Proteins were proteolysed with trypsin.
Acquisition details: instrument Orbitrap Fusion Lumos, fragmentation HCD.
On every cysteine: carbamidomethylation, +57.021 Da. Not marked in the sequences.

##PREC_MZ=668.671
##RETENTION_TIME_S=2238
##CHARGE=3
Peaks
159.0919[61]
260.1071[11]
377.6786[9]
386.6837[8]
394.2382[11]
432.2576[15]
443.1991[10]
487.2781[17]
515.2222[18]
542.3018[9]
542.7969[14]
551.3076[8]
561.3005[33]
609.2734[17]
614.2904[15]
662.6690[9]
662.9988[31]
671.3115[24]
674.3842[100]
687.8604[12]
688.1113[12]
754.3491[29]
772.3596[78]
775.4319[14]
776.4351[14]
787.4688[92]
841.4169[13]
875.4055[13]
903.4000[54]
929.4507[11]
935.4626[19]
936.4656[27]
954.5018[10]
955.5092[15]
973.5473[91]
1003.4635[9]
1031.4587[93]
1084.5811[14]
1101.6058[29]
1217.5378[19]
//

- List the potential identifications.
  NREDVGTMQWLLEREK
Confidence in the match: 0.98

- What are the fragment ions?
  imm W (159.0919) | internal MQ (260.1071) | b7-18^2 (377.6786) | b7^2 (386.6837) | y6^2 (394.2382) | y3 (432.2576) | b8-18^2 (443.1991) | y7^2 (487.2781) | b4 (515.2222) | y8-18^2 (542.3018) | y8-17^2 (542.7969) | y8^2 (551.3076) | y4 (561.3005) | b10^2 (609.2734) | b5 (614.2904) | precursor-18^3 (662.6690) | precursor-17^3 (662.9988) | b6 (671.3115) | y5 (674.3842) | b7-18 (754.3491) | b7 (772.3596) | y6 (787.4688) | a8 (875.4055) | b8 (903.4000) | b15^2 (929.4507) | y7 (973.5473) | a9 (1003.4635) | b9 (1031.4587) | y8-17 (1084.5811) | y8 (1101.6058) | b10 (1217.5378)
Likely also present: KNENLQNLLCGSGAGVISK, 3+, precursor 668.02. Ions: y9 (775.4319) | b7 (841.4169) | y10 (935.4626) | b8 (954.5018)